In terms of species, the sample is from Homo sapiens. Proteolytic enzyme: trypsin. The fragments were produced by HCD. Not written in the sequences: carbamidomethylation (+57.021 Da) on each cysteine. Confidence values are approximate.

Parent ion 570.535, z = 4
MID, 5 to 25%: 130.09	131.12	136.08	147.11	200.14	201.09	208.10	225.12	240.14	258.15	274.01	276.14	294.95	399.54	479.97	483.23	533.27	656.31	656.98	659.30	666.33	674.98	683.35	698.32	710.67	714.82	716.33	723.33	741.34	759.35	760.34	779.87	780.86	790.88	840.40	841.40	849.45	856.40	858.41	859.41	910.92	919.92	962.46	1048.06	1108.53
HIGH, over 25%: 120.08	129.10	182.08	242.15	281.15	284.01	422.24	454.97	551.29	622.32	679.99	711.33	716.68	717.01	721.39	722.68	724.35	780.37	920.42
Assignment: IQAKEESEEKEEQVAEFQK
ID confidence: high
Modifications: none
Molecular formula: C97H155N25O38
Backbone bonds with an ion: 11 of 18
Species: Homo sapiens
Measured neutral mass: 2278.111 Da
Residues whose order the peaks leave open: S7-E12, F17-Q18
Ion assignments: 120.08 [F immonium]; 129.10 [y_1-H2O]; 130.09 [y_1-NH3]; 147.11 [y_1]; 200.14 [int(AK)]; 201.09 [int(AE)]; 225.12 [b_2-NH3]; 242.15 [b_2]; 258.15 [y_2-NH3]; 276.14 [int(FQ)]; 422.24 [y_3]; 533.27 [y_4-H2O]; 551.29 [y_4]; 622.32 [y_5]; 656.31 [y_16³⁺]; 679.99 [y_17³⁺]; 721.39 [y_6]; 722.68 [y_18³⁺]; 779.87 [b_13²⁺]; 790.88 [y_13²⁺]; 849.45 [y_7]; 856.40 [b_15-NH3²⁺]; 910.92 [y_15-H2O²⁺]; 919.92 [y_15²⁺]; 920.42 [y_15²⁺+i]